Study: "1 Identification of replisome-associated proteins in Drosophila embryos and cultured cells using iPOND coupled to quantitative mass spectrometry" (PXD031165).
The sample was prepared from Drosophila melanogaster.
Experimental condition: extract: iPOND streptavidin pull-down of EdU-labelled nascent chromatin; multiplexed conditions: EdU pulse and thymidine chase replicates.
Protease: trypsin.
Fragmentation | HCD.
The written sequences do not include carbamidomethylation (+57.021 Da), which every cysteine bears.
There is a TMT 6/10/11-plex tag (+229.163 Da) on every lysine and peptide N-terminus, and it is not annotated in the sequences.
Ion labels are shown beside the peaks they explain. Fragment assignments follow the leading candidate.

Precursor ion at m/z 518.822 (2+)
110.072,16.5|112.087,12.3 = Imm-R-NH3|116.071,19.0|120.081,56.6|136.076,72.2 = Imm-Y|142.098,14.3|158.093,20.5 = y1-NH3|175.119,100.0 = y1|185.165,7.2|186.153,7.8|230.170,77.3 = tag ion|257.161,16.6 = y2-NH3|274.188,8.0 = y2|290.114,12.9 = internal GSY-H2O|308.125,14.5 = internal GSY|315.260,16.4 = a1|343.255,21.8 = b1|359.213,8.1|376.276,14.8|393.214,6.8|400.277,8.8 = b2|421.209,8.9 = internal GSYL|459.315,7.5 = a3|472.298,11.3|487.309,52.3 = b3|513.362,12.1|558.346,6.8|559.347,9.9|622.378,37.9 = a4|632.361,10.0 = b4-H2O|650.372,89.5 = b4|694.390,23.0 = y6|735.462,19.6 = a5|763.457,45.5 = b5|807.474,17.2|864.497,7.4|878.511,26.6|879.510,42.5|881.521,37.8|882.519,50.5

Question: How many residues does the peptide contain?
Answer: Residue count: 7.

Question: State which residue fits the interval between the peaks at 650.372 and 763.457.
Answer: That is a gap of 113.085, so it matches leucine or isoleucine (L/I) (residue mass 113.084).

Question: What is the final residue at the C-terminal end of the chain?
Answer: Residue: arginine (R).

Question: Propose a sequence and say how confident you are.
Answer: LGSYLVR [high]

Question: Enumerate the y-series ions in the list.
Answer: y1, y2 and y6.